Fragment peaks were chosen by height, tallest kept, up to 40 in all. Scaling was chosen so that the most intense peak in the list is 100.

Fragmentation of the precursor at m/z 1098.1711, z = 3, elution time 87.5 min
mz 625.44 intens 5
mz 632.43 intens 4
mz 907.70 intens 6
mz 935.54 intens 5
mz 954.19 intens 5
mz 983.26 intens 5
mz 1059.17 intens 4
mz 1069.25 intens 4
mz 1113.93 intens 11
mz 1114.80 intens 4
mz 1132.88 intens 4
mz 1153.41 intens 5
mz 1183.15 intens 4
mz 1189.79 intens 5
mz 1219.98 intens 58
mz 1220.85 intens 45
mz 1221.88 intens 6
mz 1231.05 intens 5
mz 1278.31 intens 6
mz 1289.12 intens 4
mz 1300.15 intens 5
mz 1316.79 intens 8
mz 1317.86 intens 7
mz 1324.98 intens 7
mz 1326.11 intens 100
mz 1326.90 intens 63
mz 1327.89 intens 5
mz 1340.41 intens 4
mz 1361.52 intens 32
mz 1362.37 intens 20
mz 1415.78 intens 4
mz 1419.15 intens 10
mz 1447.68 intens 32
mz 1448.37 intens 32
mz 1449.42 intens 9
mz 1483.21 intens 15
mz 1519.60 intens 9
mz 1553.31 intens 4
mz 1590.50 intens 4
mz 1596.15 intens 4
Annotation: y(6) = 632.43; y(21)^2 = 1113.93; y(23)^2 +PD = 1219.98; y(26)^2 +APD = 1361.52; y(32)^2 = 1590.50; y(25)-18^2 = 1316.79; b(8)-18 = 625.44
ID: LGSAAGDAPDPDEVEVARGAPETPGWDAVRDDG
Confidence: 60%
Also possible: none in contention

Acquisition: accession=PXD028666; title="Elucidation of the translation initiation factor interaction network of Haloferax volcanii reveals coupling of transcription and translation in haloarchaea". organism=Haloferax volcanii. Conditions of this sample: material: cytoplasmic extract, nickel affinity eluate; extract: His6-tag co-affinity isolation, tryptic digest. The peptides result from digestion with trypsin. The instrument was LTQ Orbitrap Velos, and the fragmentation method was CID. Fragment masses are of low resolution, good to about 0.5 m/z.